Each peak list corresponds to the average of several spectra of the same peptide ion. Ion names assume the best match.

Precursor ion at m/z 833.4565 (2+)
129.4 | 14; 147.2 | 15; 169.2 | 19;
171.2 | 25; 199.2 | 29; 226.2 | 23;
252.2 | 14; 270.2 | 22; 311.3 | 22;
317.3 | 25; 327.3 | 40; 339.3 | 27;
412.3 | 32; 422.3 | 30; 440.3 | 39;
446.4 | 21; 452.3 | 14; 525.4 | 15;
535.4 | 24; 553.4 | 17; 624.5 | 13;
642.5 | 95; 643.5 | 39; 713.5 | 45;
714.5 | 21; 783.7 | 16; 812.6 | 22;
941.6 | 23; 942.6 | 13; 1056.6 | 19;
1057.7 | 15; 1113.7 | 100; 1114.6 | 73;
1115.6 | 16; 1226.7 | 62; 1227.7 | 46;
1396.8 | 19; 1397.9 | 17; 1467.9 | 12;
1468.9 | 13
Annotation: [(147.2, "y1+ +K"), (317.3, "y3+ +GL"), (446.4, "y4+ +E"), (642.5, "y6+ +PV"), (713.5, "y7+ +A"), (812.6, "y8+ +V"), (941.6, "y9+ +E"), (1056.6, "y10+ +D"), (1113.7, "y11+ +G"), (1226.7, "y12+ +L"), (1396.8, "y14+ +GL"), (1467.9, "y15+ +A"), (199.2, "b2+ +TP"), (270.2, "b3+ +A"), (327.3, "b4+ +G"), (440.3, "b5+ +L"), (553.4, "b6+ +L"), (624.5, "y6-H2O+"), (252.2, "b3-H2O+"), (422.3, "b5-H2O+"), (535.4, "b6-H2O+"), (171.2, "a2+"), (412.3, "a5+"), (525.4, "a6+"), (643.5, "y6+ isotope"), (714.5, "y7+ isotope"), (942.6, "y9+ isotope"), (1057.7, "y10+ isotope"), (1114.6, "y11+ isotope"), (1227.7, "y12+ isotope"), (1397.9, "y14+ isotope"), (1468.9, "y15+ isotope")]
Match: TPAGLLGDEVAPVEGLK
Probability: 0.99
Other candidates: nothing close
Modifications: none | Formula: C74H124N18O25 | Theoretical neutral mass: 1664.8985 Da | Cleavages seen: 13 of 16 | Stretches of unproven order: T1-P2, P12-V13, G15-L16

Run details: The analysed material came from Zea mays. These are HCD spectra. Expect fragment mass errors of up to 0.5 m/z.